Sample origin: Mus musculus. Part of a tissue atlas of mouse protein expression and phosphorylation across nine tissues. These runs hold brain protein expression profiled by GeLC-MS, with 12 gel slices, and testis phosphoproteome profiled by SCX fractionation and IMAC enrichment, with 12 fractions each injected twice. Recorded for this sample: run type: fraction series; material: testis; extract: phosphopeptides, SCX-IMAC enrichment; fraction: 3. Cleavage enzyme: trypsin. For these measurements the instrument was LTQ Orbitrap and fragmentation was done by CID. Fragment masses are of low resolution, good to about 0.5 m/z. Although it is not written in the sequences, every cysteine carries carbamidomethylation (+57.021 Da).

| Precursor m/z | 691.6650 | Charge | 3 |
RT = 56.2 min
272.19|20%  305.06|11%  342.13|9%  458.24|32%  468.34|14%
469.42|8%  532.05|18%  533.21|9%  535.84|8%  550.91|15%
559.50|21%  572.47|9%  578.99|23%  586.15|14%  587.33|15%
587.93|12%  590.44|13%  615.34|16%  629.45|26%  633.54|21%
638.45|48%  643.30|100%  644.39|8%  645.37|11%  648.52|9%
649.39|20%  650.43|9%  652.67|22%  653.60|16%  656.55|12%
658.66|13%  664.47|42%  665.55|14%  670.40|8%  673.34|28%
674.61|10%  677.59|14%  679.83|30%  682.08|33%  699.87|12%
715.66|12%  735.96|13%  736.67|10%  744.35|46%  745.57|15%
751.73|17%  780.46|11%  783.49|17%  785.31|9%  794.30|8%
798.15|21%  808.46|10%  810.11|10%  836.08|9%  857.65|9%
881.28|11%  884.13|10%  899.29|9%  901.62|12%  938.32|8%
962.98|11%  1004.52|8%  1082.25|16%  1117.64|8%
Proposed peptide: TS[+79.9663]SLDTITGPYLTGQWPR
Conf.: low
Not ruled out: TSS[+79.9663]LDTITGPYLTGQWPR - low; T[+79.9663]SSLDTITGPYLTGQWPR - very low; TSSLDT[+79.9663]ITGPYLTGQWPR - very low
The site of the modification is ambiguous.
Organism: Mus musculus
Precursor neutral mass: 2071.973 Da
Peak assignments (top candidate): 272.19: y2 | 458.24: y3 | 559.50: y9 2+ | 586.15: y4 | 587.33: b6-H3PO4 | 587.93: y10 2+ | 638.45: y11 2+ | 643.30: y5 | 644.39: y5 isotope | 744.35: y6 | 808.46: b15 2+ | 899.29: b8 | 901.62: b16 2+ | 938.32: b9-H2O | 1117.64: y9